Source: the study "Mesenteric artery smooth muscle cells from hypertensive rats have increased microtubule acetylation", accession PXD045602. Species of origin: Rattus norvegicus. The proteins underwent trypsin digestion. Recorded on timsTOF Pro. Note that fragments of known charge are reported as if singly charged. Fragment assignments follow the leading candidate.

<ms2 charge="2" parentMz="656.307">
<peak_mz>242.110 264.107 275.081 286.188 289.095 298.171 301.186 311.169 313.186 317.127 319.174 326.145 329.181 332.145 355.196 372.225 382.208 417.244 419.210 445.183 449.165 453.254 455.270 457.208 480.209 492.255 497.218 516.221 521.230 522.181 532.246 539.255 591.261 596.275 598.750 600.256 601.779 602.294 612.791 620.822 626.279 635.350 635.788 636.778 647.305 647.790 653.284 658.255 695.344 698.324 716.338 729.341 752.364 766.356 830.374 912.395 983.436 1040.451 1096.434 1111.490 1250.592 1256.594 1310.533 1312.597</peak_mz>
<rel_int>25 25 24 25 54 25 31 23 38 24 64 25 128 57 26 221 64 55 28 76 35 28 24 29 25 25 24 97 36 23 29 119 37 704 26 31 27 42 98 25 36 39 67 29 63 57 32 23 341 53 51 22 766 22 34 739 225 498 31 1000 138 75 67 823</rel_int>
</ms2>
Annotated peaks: 319.174 = y_3 | 539.255 = y_5 | 596.275 = y_6 | 695.344 = y_7 | 752.364 = y_8 | 912.395 = y_9 | 983.436 = y_10 | 1040.451 = y_11 | 1111.490 = y_12 | 612.791 = y_13^2 | 329.181 = b_4 | 716.338 = b_8 | 830.374 = b_10 | 311.169 = b_4-18 | 382.208 = b_5-18 | 698.324 = b_8-18 | 301.186 = a_4 | 647.305 = p-18^2 | 647.790 = p-17^2 | 289.095 = GAC(cam) internal | 313.186 = LAGA internal | 317.127 = C(cam)GV internal
Best hit: SLAGAC(cam)GVGGYGSR (confident, 99%)
PTMs: carbamidomethylation on C6
Molecular formula: C53H86N18O19S
Monoisotopic mass: 1310.6037 Da
Explained intensity: 67%
Protein match: Keratin, type II cytoskeletal 5 (KRT5, P13647)
Taxon: Homo sapiens
Termini: one end was not made by the enzyme
Residues whose order the peaks leave open: G12-R14